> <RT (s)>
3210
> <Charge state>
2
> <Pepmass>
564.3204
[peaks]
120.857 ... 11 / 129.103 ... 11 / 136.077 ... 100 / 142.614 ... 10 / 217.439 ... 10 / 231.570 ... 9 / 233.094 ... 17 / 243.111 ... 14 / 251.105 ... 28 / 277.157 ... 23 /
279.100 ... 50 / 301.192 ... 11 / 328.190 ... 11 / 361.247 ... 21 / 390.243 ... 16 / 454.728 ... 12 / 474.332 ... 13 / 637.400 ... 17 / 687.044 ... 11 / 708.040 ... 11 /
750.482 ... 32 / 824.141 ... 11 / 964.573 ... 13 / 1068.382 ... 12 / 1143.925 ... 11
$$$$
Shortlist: {"YDVIYLITK": "very strong"}
Mods: none; Molecular formula: C55H86N10O15; Theoretical neutral mass: 1126.6274 Da; Intensity explained: 69%; Cleavages seen: 6 of 8; Source protein: Clathrin heavy chain (LOC113493842, A0A7E5VH70); Protein positions: 277-285; Organism: Trichoplusia ni; Observed mass: 1126.626 Da; Order taken from the database: I7-K9
Explained peaks:
- 361.247: y(3)
- 474.332: y(4)
- 637.400: y(5)
- 750.482: y(6)
- 964.573: y(8)
- 279.100: b(2)
- 129.103: y(1)-H2O
- 251.105: a(2)
- 277.157: IY internal
- 328.190: DVI internal
- 390.243: IYL internal
- 136.077: immonium Y

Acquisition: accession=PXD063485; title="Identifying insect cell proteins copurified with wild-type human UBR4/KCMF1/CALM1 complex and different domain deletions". Species: Trichoplusia ni. Sample conditions: strain: High Five cells; material: purified recombinant human UBR4/KCMF1/CALM1 complex with copurified insect proteins; extract: HisTrap affinity and size-exclusion purification. Peptides were generated by digestion with trypsin. Instrument and fragmentation method: Orbitrap Exploris 480, HCD.